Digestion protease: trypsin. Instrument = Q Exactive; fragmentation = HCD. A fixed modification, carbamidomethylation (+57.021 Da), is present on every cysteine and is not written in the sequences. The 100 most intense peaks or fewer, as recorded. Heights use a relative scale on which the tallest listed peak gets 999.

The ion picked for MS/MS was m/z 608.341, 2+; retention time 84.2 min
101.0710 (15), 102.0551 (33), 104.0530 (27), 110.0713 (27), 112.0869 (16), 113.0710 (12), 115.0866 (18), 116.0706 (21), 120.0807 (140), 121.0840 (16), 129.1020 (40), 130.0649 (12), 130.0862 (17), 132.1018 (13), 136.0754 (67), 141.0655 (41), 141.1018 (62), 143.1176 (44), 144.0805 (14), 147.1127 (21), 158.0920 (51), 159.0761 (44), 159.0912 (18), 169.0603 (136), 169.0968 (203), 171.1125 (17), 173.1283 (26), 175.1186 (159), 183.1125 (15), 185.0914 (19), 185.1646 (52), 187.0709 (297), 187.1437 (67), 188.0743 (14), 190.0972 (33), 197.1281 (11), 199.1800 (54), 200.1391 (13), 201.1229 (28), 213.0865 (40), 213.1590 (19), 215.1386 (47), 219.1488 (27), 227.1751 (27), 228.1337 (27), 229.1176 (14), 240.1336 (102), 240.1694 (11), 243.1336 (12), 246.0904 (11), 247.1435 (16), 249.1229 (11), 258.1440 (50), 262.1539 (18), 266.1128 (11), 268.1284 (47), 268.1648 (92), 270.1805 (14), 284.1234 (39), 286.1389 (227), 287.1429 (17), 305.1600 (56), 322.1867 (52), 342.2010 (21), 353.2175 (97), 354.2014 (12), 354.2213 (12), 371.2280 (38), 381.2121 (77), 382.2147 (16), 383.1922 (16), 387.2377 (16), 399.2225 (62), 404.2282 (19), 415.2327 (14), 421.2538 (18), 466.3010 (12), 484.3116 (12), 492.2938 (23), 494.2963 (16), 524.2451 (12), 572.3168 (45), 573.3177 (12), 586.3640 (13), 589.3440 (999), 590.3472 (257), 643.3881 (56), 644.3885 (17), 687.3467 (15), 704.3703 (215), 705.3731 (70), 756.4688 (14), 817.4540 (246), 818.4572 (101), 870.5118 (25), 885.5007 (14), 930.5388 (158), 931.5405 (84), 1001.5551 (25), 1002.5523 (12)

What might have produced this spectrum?
- EGVIIDPAVFR (0.99)

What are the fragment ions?
y1: 175.12
y2: 322.19
y3: 421.25
y4: 492.29
y5: 589.34
y6: 704.37
y7: 817.45
y8: 930.54
b2: 187.07
b3: 286.14
b4: 399.22
y1-NH3: 158.09
y2-NH3: 305.16
y3-NH3: 404.23
y5-NH3: 572.32
y6-NH3: 687.35
b2-H2O: 169.06
b3-H2O: 268.13
b4-H2O: 381.21
b5-H2O: 494.30
a1: 102.06
a2: 159.08
a3: 258.14
a4: 371.23
int(PA-CO): 141.10
int(AV-CO): 143.12
int(PA): 169.10
int(AV): 171.11
int(DP-CO): 185.09
int(VI-CO): 185.16
int(II-CO): 199.18
int(ID-CO): 201.12
int(DP): 213.09
int(VI): 213.16
int(VF-CO): 219.15
int(II): 227.18
int(ID): 229.12
int(VF): 247.14
int(PAV): 268.16
int(GVI): 270.18
int(DPA): 284.12
int(IID): 342.20
int(DPAV): 383.19
int(PAVF): 415.23
immonium R-NH3: 112.09
immonium F: 120.08
immonium F M+1: 121.08
b2 M+1: 188.07
b3 M+1: 287.14
b4-H2O M+1: 382.21
y5-NH3 M+1: 573.32
y5 M+1: 590.35
y6 M+1: 705.37
y7 M+1: 818.46
y8 M+1: 931.54